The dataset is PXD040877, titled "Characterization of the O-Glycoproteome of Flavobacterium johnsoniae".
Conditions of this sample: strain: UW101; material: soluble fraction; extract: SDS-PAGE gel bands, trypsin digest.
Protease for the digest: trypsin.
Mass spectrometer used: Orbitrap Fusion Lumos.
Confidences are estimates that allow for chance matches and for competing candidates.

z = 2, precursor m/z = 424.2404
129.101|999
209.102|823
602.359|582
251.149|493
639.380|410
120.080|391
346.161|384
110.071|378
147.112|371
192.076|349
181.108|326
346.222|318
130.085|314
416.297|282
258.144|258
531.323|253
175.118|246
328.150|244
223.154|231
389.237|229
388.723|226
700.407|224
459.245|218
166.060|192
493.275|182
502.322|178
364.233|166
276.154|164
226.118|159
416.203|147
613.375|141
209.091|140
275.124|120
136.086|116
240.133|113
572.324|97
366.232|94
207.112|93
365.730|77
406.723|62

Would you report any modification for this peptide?
No, nothing to report.

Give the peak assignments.
y1-H2O = 129.101, b2 = 209.102, internal HL = 251.149, y5 = 639.380, b3 = 346.161, imm H = 110.071, y1 = 147.112, a2 = 181.108, y1-NH3 = 130.085, y2-H2O = 258.144, b3-H2O = 328.150, internal HL-CO = 223.154, y3 = 389.237, y6++ = 388.723, b4 = 459.245, internal HLLE = 493.275, y4 = 502.322, internal HLL = 364.233, y2 = 276.154, internal HH = 275.124, b5 = 572.324

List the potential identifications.
#1 AHHLLEK (confidence 0.99)

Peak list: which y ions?
y1, y2, y3, y4, y5 and y6.

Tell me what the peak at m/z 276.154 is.
That's y2 at m/z 276.154, in other words the last 2 residues (EK), charge 1+.